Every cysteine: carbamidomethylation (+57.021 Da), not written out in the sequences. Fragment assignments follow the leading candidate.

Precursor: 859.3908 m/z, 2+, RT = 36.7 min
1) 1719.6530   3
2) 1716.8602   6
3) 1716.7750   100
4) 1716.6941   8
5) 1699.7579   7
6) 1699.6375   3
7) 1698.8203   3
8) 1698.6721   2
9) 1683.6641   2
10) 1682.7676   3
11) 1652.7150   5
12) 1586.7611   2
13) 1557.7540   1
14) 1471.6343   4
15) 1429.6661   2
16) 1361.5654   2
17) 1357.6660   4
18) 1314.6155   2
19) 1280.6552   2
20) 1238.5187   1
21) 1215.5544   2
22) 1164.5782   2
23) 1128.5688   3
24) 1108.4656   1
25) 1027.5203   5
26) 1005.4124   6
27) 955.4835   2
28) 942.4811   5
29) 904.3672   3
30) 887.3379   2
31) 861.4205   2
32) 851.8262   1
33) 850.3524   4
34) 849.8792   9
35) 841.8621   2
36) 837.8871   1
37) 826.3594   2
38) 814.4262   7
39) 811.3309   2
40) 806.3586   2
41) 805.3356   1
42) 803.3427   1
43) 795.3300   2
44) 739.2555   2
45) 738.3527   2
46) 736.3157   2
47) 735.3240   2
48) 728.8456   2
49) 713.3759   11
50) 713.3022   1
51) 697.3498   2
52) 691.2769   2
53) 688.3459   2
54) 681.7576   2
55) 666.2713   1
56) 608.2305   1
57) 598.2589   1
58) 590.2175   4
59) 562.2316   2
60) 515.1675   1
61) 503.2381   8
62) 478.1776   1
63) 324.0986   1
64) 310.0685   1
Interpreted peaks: 503.2381 y4; 713.3759 y6; 814.4262 y7; 942.4811 y8; 1128.5688 y9; 1314.6155 y11; 1429.6661 y12; 1557.7540 y13; 590.2175 b5; 904.3672 b7; 1005.4124 b8; 1215.5544 b10; 887.3379 b7-17; 562.2316 a5
Candidate peptides:
1) CKDGEWQTPLPACR: confident
PTMs: only the fixed ones | Molecular formula: C72H112N22O23S2 | Backbone bonds with an ion: 8 of 13 | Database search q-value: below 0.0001 | Precursor neutral mass: 1716.767 Da | Stretches of unproven order: G4-E5, P9-L10, P11-R14

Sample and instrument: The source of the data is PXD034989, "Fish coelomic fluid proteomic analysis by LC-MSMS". Proteins were proteolysed with trypsin. Spectra from timsTOF Pro.